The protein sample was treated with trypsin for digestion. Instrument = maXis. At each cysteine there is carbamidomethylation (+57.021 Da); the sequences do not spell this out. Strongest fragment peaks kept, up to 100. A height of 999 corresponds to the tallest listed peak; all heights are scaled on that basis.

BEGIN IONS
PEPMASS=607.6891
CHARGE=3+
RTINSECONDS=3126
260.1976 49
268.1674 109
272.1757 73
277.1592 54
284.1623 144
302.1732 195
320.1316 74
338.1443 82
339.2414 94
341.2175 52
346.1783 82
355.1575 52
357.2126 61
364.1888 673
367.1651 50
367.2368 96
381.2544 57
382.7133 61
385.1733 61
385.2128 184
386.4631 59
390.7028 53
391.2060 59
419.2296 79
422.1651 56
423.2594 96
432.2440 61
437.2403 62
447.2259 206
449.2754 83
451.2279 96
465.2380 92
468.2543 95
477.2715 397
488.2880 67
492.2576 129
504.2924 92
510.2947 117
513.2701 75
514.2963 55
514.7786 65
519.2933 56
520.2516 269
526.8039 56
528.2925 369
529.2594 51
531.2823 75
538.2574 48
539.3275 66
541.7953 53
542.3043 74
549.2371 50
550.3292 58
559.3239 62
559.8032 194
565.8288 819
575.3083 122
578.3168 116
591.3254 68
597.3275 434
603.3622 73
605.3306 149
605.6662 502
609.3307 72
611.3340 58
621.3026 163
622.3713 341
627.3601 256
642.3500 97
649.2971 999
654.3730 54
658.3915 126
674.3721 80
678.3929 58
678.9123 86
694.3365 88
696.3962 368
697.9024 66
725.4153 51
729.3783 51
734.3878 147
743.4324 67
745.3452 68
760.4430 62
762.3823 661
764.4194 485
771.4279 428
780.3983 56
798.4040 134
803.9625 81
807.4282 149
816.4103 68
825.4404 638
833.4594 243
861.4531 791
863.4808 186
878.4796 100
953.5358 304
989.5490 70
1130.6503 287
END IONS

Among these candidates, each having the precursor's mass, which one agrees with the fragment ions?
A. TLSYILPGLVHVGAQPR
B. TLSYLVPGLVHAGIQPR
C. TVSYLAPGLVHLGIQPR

It is A, TLSYILPGLVHVGAQPR.

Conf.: very high, 99%
Peak identities: 268.1674: int LPG | 272.1757: y2 | 284.1623: b3-H2O | 302.1732: b3 | 346.1783: int LSY-H2O | 364.1888: int LSY | 367.2368: int PGLV | 381.2544: int ILPG | 382.7133: y7++ | 432.2440: y8++ | 437.2403: a4 | 447.2259: b4-H2O | 465.2380: b4 | 477.2715: int LSYI | 504.2924: int PGLVH | 528.2925: y5 | 550.3292: a5 | 565.8288: y11++ | 578.3168: b5 | 603.3622: int PGLVHV | 622.3713: y12++ | 627.3601: y6 | 678.9123: y13++ | 760.4430: y14++ | 764.4194: y7 | 803.9625: y15++ | 863.4808: y8 | 1130.6503: y11